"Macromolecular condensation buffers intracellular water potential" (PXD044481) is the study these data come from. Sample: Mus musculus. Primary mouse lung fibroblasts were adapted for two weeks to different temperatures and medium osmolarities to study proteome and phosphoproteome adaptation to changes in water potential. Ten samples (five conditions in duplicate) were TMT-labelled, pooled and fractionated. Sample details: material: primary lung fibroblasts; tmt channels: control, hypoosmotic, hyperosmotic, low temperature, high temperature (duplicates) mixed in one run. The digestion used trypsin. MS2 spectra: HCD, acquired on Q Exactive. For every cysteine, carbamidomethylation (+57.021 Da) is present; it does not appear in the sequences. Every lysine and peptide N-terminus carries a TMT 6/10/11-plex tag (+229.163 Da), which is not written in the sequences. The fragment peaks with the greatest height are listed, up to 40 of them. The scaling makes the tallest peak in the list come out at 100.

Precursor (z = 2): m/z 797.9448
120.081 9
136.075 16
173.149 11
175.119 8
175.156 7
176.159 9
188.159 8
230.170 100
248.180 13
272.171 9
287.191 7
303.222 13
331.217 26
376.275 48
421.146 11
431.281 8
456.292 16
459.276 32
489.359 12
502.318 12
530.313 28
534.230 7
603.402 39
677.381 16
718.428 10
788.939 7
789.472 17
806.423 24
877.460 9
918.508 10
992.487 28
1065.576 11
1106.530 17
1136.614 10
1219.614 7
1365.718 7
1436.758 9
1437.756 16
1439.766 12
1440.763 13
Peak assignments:
y1 +K 376.275
y2 +L 489.359
y3 +N 603.402
y4 +D 718.428
y5 +A 789.472
y6 +E 918.508
y7 +F 1065.576
y8 +A 1136.614
b1 +T 331.217
b2 +Q 459.276
b3 +A 530.313
b4 +F 677.381
b5 +E 806.423
b6 +A 877.460
b7 +D 992.487
b8 +N 1106.530
b9 +L 1219.614
a1 303.222
a2 431.281
a3 502.318
precursor-H2O++ 788.939
immonium F 120.081
intact tag 230.170
Putative IDs:
- TQAFEADNLK 99%
Chemical formula: C65[13C]8H117N15[15N]2O22
Precursor error: -1.1 ppm
Cleavages seen: 9 of 9
From protein: Rho-associated protein kinase 1 (Rock1, P70335)
Protein's organism: Mus musculus
Observed mass: 1593.875 Da